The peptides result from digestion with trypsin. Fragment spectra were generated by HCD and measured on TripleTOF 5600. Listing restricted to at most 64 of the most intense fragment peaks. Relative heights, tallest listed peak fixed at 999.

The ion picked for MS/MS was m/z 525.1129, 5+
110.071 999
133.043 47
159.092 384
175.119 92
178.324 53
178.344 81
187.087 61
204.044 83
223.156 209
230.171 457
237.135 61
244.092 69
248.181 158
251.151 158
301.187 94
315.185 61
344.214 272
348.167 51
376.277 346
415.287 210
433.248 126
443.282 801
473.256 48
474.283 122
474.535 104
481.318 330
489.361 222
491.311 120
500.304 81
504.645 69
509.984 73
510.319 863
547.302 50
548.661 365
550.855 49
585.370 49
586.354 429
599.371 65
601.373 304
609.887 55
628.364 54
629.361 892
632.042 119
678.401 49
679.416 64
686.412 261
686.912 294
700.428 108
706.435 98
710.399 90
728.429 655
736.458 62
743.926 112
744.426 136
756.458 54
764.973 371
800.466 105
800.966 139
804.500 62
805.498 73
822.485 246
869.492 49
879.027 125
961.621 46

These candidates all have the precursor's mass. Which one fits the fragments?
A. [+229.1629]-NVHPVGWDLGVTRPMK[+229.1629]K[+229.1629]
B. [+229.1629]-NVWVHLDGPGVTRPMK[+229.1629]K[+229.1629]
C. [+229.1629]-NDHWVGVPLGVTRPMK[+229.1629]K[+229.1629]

[+229.1629]-NVWVHLDGPGVTRPMK[+229.1629]K[+229.1629], candidate B.

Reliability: 99%
Peak labels: 110.071: imm H | 629.361: b3 | 510.319: y10 3+ | 443.282: b2 | 728.429: b4 | 230.171: whole tag | 586.354: y12 3+ | 159.092: imm W | 764.973: y10 2+ | 548.661: y11 3+ | 376.277: y1 | 481.318: y4 2+ | 601.373: a3 | 344.214: b1 | 822.485: y11 2+ | 415.287: a2 | 223.156: int(HL-CO) | 251.151: int(HL) | 433.248: b5 2+ | 879.027: y12 2+ | 491.311: y9 3+ | 632.042: y13 3+ | 679.416: y8-NH3 2+ | 736.458: y9 2+ | 237.135: int(VH) | 609.887: y6 2+ | 756.458: y10-NH3 2+ | 547.302: b7 2+ | 550.855: y5-NH3 2+ | 961.621: y4